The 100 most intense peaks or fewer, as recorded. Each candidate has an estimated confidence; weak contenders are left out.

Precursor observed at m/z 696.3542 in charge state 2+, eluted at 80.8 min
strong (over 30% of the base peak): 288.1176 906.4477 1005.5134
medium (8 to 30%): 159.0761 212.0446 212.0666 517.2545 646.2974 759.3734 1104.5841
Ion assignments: 517.2545 y4, 646.2974 y5, 759.3734 y6, 906.4477 y7, 1005.5134 y8, 1104.5841 y9, 159.0761 b2, 288.1176 b3
Match: TGEVVFIEMNPR
Estimated confidence: 0.99
Mods: none
Calculated monoisotopic mass: 1390.6915 Da
Precursor error: +1.7 ppm
Bonds covered: 7 of 11

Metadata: The sample originates from Microbacterium sp. The sample: strain: Viu2A. The peptides come from proteins digested with trypsin. Recorded on Q Exactive HF.